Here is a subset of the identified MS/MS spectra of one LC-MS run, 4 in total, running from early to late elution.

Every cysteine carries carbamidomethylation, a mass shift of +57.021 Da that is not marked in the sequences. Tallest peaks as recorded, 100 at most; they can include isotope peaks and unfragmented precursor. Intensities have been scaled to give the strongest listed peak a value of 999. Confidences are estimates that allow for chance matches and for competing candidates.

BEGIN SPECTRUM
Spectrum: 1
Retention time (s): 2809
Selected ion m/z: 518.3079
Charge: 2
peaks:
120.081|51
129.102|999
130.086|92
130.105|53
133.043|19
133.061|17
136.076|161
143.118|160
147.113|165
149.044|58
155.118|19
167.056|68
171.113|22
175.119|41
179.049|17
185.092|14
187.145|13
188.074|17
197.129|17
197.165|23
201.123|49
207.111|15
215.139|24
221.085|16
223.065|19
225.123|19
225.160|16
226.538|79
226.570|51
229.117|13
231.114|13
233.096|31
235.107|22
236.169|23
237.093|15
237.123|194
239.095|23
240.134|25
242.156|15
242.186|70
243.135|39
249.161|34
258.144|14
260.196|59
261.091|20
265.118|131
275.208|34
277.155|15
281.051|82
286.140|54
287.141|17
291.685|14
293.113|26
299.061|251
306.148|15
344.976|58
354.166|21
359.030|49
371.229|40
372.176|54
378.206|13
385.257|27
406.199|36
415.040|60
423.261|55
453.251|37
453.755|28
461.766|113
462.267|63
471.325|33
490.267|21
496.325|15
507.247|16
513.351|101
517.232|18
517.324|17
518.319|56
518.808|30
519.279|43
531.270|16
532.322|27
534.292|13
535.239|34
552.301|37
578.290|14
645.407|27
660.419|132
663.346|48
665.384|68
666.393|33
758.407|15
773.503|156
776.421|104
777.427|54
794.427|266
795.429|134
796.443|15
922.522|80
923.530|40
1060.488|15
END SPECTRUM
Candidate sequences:
1. LKELEYLK | 0.99
Precursor mass error: +0.0 ppm | Share of listed intensity explained: 51% | Bond coverage: 7 of 7
Interpreted peaks: 129.102 is y1-H2O | 130.086 is y1-NH3 | 130.105 is y1-H2O iso1 | 136.076 is imm Y | 147.113 is y1 | 225.160 is b2-NH3 | 242.186 is b2 | 260.196 is y2 | 354.166 is ELE-H2O internal | 371.229 is b3 | 372.176 is ELE internal | 406.199 is LEY internal | 423.261 is y3 | 453.251 is y7-NH3²⁺ | 453.755 is y7-NH3²⁺ iso1 | 461.766 is y7²⁺ | 462.267 is y7²⁺ iso1 | 519.279 is LEYL internal | 534.292 is y4-H2O | 535.239 is ELEY internal | 552.301 is y4 | 665.384 is y5 | 666.393 is y5 iso1 | 758.407 is b6-H2O | 776.421 is b6 | 777.427 is b6 iso1 | 794.427 is y6 | 795.429 is y6 iso1 | 922.522 is y7 | 923.530 is y7 iso1

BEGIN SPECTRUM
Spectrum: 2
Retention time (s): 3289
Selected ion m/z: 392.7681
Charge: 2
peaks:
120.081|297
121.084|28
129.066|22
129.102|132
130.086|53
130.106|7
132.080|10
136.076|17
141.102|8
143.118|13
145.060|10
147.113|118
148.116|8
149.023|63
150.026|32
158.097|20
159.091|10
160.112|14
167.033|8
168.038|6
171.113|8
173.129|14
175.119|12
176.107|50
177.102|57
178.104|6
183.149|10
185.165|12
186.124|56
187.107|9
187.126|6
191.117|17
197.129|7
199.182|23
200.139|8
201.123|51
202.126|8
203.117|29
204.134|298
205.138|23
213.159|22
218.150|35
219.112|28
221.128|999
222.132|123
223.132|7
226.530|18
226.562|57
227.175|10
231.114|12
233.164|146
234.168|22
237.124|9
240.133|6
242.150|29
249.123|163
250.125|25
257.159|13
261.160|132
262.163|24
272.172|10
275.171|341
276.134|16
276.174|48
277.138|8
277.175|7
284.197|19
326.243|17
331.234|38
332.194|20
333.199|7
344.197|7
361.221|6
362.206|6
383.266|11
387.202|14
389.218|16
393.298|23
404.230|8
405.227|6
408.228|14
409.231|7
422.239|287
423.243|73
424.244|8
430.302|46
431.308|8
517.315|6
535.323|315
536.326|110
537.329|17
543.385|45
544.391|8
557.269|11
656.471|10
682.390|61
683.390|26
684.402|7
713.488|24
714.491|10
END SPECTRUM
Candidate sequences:
1. AGLIVLAK | 0.90
Precursor mass error: -0.2 ppm | Share of listed intensity explained: 13% | Bond coverage: 7 of 7
Interpreted peaks: 129.066 is b2 | 129.102 is y1-H2O | 130.086 is y1-NH3 | 130.106 is y1-H2O iso1 | 147.113 is y1 | 148.116 is y1 iso1 | 200.139 is y2-H2O | 201.123 is y2-NH3 | 202.126 is y2-NH3 iso1 | 218.150 is y2 | 242.150 is b3 | 331.234 is y3 | 430.302 is y4 | 431.308 is y4 iso1 | 543.385 is y5 | 544.391 is y5 iso1 | 656.471 is y6 | 713.488 is y7 | 714.491 is y7 iso1

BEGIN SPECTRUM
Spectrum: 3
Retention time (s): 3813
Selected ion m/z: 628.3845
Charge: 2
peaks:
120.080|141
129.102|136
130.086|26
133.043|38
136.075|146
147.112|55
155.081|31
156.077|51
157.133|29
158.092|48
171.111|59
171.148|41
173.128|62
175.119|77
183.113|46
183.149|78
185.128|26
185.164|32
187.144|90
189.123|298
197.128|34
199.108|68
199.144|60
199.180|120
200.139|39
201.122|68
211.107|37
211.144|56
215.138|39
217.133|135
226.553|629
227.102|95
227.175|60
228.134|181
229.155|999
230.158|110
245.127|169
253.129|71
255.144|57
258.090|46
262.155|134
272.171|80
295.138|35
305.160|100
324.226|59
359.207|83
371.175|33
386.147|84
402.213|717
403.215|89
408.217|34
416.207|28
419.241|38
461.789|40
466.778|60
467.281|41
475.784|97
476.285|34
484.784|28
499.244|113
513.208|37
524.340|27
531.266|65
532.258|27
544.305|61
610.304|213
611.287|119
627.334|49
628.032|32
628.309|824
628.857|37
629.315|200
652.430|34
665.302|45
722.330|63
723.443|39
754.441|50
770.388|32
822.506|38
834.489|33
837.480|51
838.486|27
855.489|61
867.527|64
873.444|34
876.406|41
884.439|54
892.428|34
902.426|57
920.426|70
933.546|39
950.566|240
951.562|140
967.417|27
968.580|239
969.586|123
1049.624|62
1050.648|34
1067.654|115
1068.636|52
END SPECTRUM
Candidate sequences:
1. INTSKPLITVVA | 0.99
Precursor mass error: -0.2 ppm | Share of listed intensity explained: 19% | Bond coverage: 7 of 11
Interpreted peaks: 171.111 is y2-H2O | 189.123 is y2 | 200.139 is a2 | 211.107 is b2-NH3 | 228.134 is b2 | 416.207 is b4 | 475.784 is b9-H2O²⁺ | 476.285 is b9-H2O²⁺ iso1 | 484.784 is b9²⁺ | 544.305 is b5 | 754.441 is b7 | 867.527 is b8 | 950.566 is b9-H2O | 951.562 is b9-H2O iso1 | 968.580 is b9 | 969.586 is b9 iso1 | 1049.624 is b10-H2O | 1067.654 is b10

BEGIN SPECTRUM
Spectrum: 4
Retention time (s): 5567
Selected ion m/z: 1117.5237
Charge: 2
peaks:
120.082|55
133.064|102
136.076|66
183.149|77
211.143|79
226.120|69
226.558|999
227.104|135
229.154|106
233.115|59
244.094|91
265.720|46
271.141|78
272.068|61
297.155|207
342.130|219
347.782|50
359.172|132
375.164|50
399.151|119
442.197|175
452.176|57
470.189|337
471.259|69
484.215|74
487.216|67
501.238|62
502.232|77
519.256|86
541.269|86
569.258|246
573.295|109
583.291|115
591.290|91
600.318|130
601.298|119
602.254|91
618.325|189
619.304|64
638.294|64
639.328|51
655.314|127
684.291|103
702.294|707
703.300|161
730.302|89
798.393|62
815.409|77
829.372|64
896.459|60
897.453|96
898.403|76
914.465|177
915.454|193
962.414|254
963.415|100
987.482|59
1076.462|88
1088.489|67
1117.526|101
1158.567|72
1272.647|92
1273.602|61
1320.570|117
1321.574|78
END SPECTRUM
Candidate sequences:
1. FTVGNVPAQPFNPYPEDGAVD | 0.90
Precursor mass error: +0.0 ppm | Share of listed intensity explained: 55% | Bond coverage: 7 of 20
Interpreted peaks: 120.082 is imm F | 136.076 is imm Y | 233.115 is y2 | 244.094 is DGA internal | 271.141 is VGN internal | 297.155 is PAQ internal | 342.130 is PED internal | 359.172 is PFN internal | 375.164 is NPY internal | 399.151 is PEDG internal | 470.189 is PEDGA internal | 487.216 is PYPE internal | 501.238 is b5-H2O | 502.232 is b5-NH3 | 519.256 is b5 | 569.258 is PEDGAV internal | 600.318 is b6-H2O | 601.298 is b6-NH3 | 618.325 is b6 | 684.291 is y7-H2O | 702.294 is y7 | 703.300 is y7 iso1 | 896.459 is b9-H2O | 897.453 is b9-NH3 | 914.465 is b9 | 962.414 is y9 | 963.415 is y9 iso1 | 1076.462 is y10 | 1117.526 is prec²⁺ | 1272.647 is b12 | 1320.570 is y12 | 1321.574 is y12 iso1

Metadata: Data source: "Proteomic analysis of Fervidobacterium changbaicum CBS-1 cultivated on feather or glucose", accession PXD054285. Sample: Fervidobacterium changbaicum. Experimental condition: strain: CBS-1; genome: CP026721. The proteins had been digested by trypsin. The experiment used Orbitrap Exploris 480 as its mass spectrometer.